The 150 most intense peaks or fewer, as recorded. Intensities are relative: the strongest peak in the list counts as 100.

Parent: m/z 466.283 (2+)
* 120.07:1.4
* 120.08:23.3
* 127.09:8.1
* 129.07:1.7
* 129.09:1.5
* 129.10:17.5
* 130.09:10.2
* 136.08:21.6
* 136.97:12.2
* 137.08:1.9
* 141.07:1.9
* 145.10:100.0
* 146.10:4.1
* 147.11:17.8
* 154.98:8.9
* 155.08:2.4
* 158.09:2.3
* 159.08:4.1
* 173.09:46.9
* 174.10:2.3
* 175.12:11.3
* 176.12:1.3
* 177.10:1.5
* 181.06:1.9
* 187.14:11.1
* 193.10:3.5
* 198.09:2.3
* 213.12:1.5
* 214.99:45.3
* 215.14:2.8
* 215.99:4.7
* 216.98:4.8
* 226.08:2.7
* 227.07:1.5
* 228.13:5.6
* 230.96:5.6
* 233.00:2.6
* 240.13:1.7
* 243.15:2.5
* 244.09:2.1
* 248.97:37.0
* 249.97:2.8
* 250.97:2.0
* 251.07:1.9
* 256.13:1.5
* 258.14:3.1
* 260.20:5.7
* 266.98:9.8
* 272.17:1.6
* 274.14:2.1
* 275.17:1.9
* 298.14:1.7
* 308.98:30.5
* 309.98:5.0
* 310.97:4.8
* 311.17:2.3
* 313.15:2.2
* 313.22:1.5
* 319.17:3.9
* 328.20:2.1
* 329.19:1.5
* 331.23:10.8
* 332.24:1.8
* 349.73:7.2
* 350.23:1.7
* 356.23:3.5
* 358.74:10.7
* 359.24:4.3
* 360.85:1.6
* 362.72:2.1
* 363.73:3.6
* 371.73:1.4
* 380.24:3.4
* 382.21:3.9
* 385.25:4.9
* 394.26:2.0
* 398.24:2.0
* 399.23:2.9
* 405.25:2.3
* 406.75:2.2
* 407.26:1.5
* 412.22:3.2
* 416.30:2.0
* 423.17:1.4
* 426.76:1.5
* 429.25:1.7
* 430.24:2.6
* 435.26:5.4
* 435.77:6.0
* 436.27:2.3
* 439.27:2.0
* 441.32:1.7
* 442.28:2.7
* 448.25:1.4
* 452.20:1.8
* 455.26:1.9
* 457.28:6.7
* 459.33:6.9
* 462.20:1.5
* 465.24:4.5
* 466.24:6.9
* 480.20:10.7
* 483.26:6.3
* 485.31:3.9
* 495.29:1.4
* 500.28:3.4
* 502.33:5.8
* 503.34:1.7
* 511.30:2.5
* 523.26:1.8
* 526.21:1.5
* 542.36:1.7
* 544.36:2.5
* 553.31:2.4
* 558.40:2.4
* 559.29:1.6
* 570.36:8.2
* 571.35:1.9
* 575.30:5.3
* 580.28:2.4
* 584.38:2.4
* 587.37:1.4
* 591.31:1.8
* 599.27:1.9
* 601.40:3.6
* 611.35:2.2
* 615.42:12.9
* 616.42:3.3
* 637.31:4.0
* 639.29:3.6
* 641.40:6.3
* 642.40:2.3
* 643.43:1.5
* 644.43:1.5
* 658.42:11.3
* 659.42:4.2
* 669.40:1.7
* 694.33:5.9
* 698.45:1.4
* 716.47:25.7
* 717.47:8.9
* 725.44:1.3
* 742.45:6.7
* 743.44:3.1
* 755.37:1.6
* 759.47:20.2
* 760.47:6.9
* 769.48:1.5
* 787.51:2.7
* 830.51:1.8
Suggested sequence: TATGVK[+43.0058]AIK
Est. probability: 90%
Mods: carbamylation on K6
Theoretical neutral mass: 930.5498 Da
Bond coverage: 8 of 8
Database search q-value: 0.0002
Organism: Echinicola pacifica
Residues whose order the peaks leave open: none
Annotated peaks: 129.10 y1-H2O, 130.09 y1-NH3, 145.10 a2, 146.10 a2+i, 147.11 y1, 155.08 b2-H2O, 173.09 b2, 174.10 b2+i, 240.13 int. TGV-H2O, 256.13 b3-H2O, 258.14 int. TGV, 260.20 y2, 274.14 b3, 313.15 b4-H2O, 313.22 y3-H2O, 328.20 int. GVK[+43.0058], 331.23 y3, 332.24 y3+i, 356.23 int. K[+43.0058]AI, 371.73 y7-NH3²⁺, 380.24 y7²⁺, 399.23 int. GVK[+43.0058]A, 406.75 y8-H2O²⁺, 407.26 y8-H2O²⁺+i, 412.22 b5-H2O, 429.25 int. TGVK[+43.0058], 457.28 p-H2O²⁺, 485.31 y4-NH3, 502.33 y4, 503.34 y4+i, 584.38 y5-NH3, 601.40 y5, 641.40 y6-NH3, 642.40 y6-NH3+i, 658.42 y6, 659.42 y6+i, 742.45 y7-NH3, 743.44 y7-NH3+i, 759.47 y7, 760.47 y7+i, 830.51 y8

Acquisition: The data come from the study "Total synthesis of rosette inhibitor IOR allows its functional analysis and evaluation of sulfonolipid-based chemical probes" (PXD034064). The digestion used trypsin.